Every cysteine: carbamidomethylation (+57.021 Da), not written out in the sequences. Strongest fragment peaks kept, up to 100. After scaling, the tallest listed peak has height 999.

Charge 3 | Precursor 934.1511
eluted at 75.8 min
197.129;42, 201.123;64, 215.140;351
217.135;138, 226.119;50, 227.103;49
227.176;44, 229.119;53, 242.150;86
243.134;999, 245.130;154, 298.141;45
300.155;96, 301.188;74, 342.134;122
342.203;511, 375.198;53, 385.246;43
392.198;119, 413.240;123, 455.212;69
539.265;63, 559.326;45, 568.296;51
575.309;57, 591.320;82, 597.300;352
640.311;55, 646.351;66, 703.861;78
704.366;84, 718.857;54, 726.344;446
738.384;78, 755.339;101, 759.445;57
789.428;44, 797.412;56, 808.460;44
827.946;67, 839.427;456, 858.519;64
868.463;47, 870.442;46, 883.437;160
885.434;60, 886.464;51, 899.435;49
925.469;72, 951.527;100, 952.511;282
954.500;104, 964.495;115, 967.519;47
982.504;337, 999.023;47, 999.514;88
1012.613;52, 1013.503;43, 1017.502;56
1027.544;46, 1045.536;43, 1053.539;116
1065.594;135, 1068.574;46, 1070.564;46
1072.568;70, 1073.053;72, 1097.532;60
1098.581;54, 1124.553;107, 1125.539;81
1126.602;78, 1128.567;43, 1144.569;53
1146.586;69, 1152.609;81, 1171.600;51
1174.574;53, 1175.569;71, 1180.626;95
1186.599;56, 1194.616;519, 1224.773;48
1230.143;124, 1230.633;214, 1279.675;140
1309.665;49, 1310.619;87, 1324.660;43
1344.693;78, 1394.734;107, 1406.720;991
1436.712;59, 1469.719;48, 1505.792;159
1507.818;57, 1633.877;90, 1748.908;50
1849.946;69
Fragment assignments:
m/z 597.30: y5
m/z 726.34: y6
m/z 839.43: y7
m/z 952.51: y8
m/z 1065.59: y9
m/z 1180.63: y10
m/z 1309.67: y11
m/z 1406.72: y12
m/z 703.86: y12(2+)
m/z 1505.79: y13
m/z 1633.88: y14
m/z 1748.91: y15
m/z 1849.95: y16
m/z 925.47: y16(2+)
m/z 999.02: y17(2+)
m/z 1072.57: y18(2+)
m/z 1194.62: y20(2+)
m/z 1230.14: y21(2+)
m/z 1279.68: y22(2+)
m/z 243.13: b2
m/z 342.20: b3
m/z 413.24: b4
m/z 1394.73: b12
m/z 215.14: a2
m/z 385.25: a4
m/z 197.13: internal VP
m/z 201.12: internal EV-CO
m/z 217.14: internal PF-CO
m/z 227.10: internal PE
m/z 227.18: internal LL
m/z 229.12: internal EV
m/z 245.13: internal PF
m/z 300.16: internal EVA
m/z 342.13: internal PED
m/z 392.20: internal PFF
m/z 455.21: internal PEDL
m/z 539.27: internal PFFF
m/z 568.30: internal PEDLL
m/z 640.31: internal PFFFT
m/z 755.34: internal PFFFTD
m/z 704.37: y12(2+)+i
m/z 999.51: y17(2+)+i
m/z 1073.05: y18(2+)+i
m/z 1230.63: y21(2+)+i
Suggested sequence: IEVAPFFFTDKVPEDLLIEGTTYR, high
Modifications: none; Mass error: -2.0 ppm; Taxon: Photorhabdus laumondii; Measured neutral mass: 2799.431 Da; Order not fixed by the main ion series: I1-E2, P5-F6, G20-R24

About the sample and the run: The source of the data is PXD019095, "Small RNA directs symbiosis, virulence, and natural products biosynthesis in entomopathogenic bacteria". This one is from Photorhabdus laumondii. The proteins had been digested by trypsin. The data come from Q Exactive.